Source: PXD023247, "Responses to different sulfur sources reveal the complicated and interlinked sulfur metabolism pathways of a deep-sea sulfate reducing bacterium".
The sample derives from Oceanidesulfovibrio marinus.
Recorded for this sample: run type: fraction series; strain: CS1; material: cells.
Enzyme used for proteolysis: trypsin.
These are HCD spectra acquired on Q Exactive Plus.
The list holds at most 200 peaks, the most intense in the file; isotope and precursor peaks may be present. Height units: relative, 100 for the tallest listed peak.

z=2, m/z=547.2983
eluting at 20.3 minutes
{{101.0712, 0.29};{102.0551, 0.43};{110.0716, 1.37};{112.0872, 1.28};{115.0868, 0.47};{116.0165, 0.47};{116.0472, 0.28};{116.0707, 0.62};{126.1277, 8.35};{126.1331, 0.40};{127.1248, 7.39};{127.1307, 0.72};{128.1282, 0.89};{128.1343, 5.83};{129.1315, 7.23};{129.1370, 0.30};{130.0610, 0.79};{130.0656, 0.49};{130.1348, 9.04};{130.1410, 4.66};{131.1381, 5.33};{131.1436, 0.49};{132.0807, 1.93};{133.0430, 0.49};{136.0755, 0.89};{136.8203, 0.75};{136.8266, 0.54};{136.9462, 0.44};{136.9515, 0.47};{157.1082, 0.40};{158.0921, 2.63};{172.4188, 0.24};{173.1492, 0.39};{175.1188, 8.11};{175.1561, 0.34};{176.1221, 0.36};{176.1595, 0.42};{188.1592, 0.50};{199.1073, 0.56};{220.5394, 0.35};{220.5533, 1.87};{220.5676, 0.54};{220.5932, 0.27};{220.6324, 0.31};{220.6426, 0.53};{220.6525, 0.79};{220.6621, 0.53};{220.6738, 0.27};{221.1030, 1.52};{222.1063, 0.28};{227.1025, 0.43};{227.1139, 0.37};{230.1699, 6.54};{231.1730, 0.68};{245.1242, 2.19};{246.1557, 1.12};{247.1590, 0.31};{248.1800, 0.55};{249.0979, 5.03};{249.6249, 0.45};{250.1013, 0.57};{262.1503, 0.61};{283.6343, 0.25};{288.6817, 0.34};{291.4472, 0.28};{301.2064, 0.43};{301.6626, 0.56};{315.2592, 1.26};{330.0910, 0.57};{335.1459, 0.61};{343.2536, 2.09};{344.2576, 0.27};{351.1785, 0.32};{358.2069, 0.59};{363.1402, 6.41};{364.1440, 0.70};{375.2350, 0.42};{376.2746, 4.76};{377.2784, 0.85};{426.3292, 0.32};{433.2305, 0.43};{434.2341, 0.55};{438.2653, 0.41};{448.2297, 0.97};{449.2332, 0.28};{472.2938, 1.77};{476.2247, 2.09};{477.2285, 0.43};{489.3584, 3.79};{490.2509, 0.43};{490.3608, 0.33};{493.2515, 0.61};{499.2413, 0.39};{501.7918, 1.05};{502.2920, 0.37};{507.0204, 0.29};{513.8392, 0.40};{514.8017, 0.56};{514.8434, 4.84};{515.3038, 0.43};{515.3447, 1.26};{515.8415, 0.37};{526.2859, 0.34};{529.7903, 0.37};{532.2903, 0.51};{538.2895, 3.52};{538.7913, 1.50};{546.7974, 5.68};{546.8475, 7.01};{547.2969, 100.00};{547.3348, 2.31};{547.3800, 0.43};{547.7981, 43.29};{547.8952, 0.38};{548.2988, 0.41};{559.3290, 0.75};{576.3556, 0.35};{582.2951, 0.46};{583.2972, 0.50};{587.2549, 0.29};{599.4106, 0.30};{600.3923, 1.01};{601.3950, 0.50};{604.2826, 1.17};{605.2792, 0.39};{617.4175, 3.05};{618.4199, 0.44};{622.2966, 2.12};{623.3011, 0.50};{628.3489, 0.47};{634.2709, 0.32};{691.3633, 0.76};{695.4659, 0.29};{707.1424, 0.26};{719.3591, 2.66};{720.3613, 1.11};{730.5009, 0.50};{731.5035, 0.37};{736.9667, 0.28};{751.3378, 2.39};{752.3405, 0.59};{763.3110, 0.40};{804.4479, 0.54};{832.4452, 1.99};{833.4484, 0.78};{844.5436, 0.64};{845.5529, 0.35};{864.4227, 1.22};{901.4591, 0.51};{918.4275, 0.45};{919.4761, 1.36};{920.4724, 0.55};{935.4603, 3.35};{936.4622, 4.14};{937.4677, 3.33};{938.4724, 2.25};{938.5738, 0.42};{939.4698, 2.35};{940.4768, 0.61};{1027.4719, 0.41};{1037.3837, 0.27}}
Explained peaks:
175.1188 → y1 +R
262.1503 → y2 +S
375.2350 → y3 +L
622.2966 → y5 +SC[+57.0215]
751.3378 → y6 +E
343.2536 → b1 +[+229.1629]-I
472.2938 → b2 +E
559.3290 → b3 +S
719.3591 → b4 +C[+57.0215]
832.4452 → b5 +L
919.4761 → b6 +S
157.1082 → y1-H2O
158.0921 → y1-NH3
245.1242 → y2-NH3
358.2069 → y3-NH3
604.2826 → y5-H2O
901.4591 → b6-H2O
315.2592 → a1
691.3633 → a4
804.4479 → a5
538.2895 → p-H2O²⁺
547.2969 → p²⁺
102.0551 → imm(E)
112.0872 → imm(R-NH3)
133.0430 → imm(C(cam))
230.1699 → whole tag
126.1277 → tag reporter
126.1331 → tag reporter
127.1248 → tag reporter
127.1307 → tag reporter
128.1282 → tag reporter
128.1343 → tag reporter
129.1315 → tag reporter
129.1370 → tag reporter
130.1348 → tag reporter
130.1410 → tag reporter
131.1381 → tag reporter
131.1436 → tag reporter
176.1221 → y1 M+1
231.1730 → whole tag M+1
344.2576 → b1 M+1
538.7913 → p-H2O²⁺ M+1
547.7981 → p²⁺ M+1
548.2988 → p²⁺ M+2
623.3011 → y5 M+1
720.3613 → b4 M+1
752.3405 → y6 M+1
833.4484 → b5 M+1
920.4724 → b6 M+1
What it could be:
- [+229.1629]-IESC[+57.0215]LSR (prob. 0.99)
Elemental formula: C42[13C]4H81N12[15N]O15S | Theoretical neutral mass: 1092.5800 Da | Error: +1.8 ppm | Intensity explained: 69% | Cleavages seen: 6 of 6 | Observed mass: 1092.582 Da | Residues the ladder does not order: none